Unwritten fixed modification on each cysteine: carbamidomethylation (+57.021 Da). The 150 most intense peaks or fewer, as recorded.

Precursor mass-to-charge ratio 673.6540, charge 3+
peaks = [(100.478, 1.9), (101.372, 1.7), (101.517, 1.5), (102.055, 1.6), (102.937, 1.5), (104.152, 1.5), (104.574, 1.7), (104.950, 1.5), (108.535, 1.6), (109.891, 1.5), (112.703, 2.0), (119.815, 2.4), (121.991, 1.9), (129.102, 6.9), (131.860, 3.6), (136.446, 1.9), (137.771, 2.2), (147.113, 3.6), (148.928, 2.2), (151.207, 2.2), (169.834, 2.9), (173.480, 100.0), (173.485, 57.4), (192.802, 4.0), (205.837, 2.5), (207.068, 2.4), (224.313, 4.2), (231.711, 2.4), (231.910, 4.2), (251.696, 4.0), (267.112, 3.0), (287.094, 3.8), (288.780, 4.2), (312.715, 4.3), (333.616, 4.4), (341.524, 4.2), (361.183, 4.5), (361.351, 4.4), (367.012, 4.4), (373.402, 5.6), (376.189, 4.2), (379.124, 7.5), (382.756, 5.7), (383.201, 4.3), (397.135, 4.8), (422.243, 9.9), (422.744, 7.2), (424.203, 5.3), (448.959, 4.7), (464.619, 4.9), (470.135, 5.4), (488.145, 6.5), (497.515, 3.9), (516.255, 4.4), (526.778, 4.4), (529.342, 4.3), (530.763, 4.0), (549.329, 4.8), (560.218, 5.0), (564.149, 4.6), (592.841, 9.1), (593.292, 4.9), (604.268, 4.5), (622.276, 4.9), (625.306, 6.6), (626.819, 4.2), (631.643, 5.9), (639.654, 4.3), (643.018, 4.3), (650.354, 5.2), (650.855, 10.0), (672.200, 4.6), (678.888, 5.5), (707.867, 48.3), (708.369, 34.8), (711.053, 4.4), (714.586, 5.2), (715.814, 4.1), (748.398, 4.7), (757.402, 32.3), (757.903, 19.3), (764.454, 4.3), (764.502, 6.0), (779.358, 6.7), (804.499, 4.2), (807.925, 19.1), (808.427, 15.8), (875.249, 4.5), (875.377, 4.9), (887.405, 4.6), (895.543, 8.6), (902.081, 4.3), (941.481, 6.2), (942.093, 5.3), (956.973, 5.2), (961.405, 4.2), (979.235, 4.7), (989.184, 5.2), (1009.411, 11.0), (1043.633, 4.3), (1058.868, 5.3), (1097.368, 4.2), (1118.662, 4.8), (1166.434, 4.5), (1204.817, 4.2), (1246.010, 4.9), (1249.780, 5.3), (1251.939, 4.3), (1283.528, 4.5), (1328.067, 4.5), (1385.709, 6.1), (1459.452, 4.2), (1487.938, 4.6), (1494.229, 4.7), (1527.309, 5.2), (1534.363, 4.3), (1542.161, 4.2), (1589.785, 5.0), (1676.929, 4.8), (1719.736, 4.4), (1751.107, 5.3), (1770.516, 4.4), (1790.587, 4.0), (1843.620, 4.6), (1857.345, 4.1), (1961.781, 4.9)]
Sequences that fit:
1. EDCTVDDLIDVIEGNRR | 0.90
Modifications: only the fixed ones | Formula: C81H135N25O33S | Share of listed intensity explained: 26% | Backbone bonds with an ion: 6 of 16 | From protein: Uncharacterized protein (CHLRE_01g058886v5, A0A2K3E8F6) | Residues: 221-237 | Protein's organism: Chlamydomonas reinhardtii | Observed mass: 2017.940 Da | Order not shown by the fragments: E1-C3, L8-D10, V11-R17
Fragment annotation: 102.06 (a1) | 422.24 (y7 2+) | 422.74 (y7 2+ isotope) | 488.15 (b4-H2O) | 592.84 (y10 2+) | 650.35 (y11 2+) | 707.87 (y12 2+) | 708.37 (y12 2+ isotope) | 748.40 (y13-H2O 2+) | 757.40 (y13 2+) | 757.90 (y13 2+ isotope) | 807.93 (y14 2+) | 808.43 (y14 2+ isotope) | 941.48 (y8-NH3)

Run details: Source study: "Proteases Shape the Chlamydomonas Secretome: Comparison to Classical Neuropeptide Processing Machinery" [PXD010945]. Sample: Chlamydomonas reinhardtii. Conditions of this sample: material: soluble secretome of mating gametes; extract: SDS-PAGE gel slice, tryptic digest. Protease: trypsin. Peptides were fragmented with HCD and the spectra were recorded on Orbitrap Fusion.